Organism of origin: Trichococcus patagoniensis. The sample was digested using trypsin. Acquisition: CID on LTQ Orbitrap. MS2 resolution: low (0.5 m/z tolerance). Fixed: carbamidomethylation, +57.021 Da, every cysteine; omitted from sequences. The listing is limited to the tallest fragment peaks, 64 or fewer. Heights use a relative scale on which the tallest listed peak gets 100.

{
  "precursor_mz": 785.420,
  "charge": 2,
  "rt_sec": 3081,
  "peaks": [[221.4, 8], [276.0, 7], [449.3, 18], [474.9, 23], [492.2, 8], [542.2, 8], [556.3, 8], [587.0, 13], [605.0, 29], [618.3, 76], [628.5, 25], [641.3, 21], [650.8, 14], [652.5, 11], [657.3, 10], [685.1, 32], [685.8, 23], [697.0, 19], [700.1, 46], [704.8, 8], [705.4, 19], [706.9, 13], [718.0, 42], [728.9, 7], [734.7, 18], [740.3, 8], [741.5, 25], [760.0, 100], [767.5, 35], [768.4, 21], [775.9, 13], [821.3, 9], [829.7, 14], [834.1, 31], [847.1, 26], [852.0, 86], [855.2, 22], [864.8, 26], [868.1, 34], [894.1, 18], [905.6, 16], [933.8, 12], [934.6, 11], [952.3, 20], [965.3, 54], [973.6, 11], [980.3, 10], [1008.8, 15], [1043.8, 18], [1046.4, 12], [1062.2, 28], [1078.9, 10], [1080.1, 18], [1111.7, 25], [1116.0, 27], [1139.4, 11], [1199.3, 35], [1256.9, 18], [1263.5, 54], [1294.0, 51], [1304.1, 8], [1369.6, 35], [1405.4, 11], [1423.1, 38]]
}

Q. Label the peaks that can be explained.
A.
* 276.0 = y2
* 618.3 = y6
* 852.0 = y8
* 965.3 = y9
* 1199.3 = y11
* 628.5 = y12^2+
* 1369.6 = y13
* 685.1 = y13^2+
* 605.0 = b6
* 718.0 = b7
* 952.3 = b9
* 587.0 = b6-H2O
* 700.1 = b7-H2O
* 847.1 = b8-H2O
* 1062.2 = b11-H2O
* 1405.4 = b14-H2O

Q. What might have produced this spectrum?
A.
- SILGSFLFSGADVEK - confident

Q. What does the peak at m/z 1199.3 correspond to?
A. m/z 1199.3 corresponds to y11, i.e. the last 11 residues (SFLFSGADVEK), charge 1+.

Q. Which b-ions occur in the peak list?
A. b6, b7 and b9.

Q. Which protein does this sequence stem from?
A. ATP-binding cassette subfamily F protein 3 (C8U37_1329, A0A2T5I8A9), residues 429 to 443.